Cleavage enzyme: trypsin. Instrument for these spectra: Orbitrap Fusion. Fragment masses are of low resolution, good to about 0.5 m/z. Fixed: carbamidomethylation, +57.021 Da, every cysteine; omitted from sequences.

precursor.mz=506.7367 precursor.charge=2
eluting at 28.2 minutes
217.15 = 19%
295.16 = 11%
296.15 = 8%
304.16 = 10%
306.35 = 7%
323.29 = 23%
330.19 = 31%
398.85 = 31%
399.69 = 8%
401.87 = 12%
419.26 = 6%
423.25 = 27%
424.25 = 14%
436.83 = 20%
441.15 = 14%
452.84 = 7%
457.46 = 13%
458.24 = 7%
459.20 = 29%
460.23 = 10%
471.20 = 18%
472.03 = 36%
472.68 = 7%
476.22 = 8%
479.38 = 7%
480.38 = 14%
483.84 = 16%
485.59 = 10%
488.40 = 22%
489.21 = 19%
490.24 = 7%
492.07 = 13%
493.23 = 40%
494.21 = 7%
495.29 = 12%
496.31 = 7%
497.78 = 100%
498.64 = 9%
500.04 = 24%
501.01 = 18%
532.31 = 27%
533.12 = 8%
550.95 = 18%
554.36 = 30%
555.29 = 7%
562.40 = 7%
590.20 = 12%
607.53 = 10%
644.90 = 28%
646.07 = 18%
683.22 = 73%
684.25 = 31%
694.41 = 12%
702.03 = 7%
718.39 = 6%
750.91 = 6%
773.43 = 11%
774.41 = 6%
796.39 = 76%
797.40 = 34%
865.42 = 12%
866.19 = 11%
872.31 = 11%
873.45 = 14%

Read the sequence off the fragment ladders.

The precursor appears at m/z 506.7367 with charge 2+; its neutral mass is 1011.459 Da.

y series, reading in from the C-terminus, initial value water plus a proton (19.018):
y2 295.16: +276.14 = possibly E + F, or E + M(+15.99), or L/I + Y (order not shown)
y3 423.25: +128.09 = K/Q
y4 554.36: +131.11 = M
y5 683.22: +128.86 = E
y6 796.39: +113.17 = L/I
How far from the last y ion to MH+? 216.08 = possibly D + T, or E + S (order not shown)

Start at 1.007 (a proton) and follow the b series from the N-terminus:
b2 217.15: +216.14 = possibly D + T, or E + S (order not shown)
b3 330.19: +113.04 = L/I
b4 459.20: +129.01 = E
b5 590.20: +131.00 = M
b6 718.39: +128.19 = K/Q
b7 865.42: +147.03 = F
Difference between MH+ less water and the last b ion: 129.04 = E

Result: {216.14}LEM(K/Q)FE, incomplete where a mass is shown. Any L could be I.

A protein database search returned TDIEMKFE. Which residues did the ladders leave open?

216.14: TD, 216.075 by calculation
The peptide's calculated mass is 1011.458 Da.

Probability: 0.99
Interpreted peaks:
* 217.15 = b2
* 295.16 = y2
* 330.19 = b3
* 398.85 = y6^2+
* 423.25 = y3
* 441.15 = b4-H2O
* 459.20 = b4
* 460.23 = b4 isotope
* 497.78 = precursor-H2O^2+
* 554.36 = y4
* 555.29 = y4 isotope
* 590.20 = b5
* 683.22 = y5
* 684.25 = y5 isotope
* 718.39 = b6
* 796.39 = y6
* 797.40 = y6 isotope
* 865.42 = b7